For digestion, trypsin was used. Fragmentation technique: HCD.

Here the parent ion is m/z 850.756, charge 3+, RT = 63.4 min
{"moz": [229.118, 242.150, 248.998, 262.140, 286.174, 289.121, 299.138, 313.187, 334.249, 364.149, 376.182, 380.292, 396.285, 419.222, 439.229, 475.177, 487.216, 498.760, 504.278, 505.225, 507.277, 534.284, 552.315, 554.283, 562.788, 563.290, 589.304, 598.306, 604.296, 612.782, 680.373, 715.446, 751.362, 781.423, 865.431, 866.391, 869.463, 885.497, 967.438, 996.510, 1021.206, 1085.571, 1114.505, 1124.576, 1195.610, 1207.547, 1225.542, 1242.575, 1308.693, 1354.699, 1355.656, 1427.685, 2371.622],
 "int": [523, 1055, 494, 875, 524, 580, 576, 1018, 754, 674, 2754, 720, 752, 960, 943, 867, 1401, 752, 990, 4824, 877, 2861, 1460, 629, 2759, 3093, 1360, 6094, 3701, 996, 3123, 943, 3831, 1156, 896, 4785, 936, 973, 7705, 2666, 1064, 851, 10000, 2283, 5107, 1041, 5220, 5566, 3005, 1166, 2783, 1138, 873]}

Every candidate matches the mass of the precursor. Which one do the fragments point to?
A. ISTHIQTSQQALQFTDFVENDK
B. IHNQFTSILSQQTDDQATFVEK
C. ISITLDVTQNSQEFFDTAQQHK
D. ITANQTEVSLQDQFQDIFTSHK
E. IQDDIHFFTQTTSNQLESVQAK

Choice A, ISTHIQTSQQALQFTDFVENDK.

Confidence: firm, 99%
Ion assignments: {"y2": 262.140, "y3": 376.182, "y4": 505.225, "y5": 604.296, "y6": 751.362, "y7": 866.391, "y8": 967.438, "y9": 1114.505, "y10": 1242.575, "y11": 1355.656, "b4": 439.229, "b5": 552.315, "b6": 680.373, "b7": 781.423, "b9": 996.510, "b9^2": 498.760, "b10": 1124.576, "b10^2": 562.788, "b11": 1195.610, "b11^2": 598.306, "b12": 1308.693, "y4-18": 487.216, "y10-17": 1225.542, "y10-18^2": 612.782, "b10-17^2": 554.283, "b11-18^2": 589.304, "int VE": 229.118, "int IQ": 242.150, "int QAL": 313.187, "int FTD": 364.149, "b10^2 isotope": 563.290}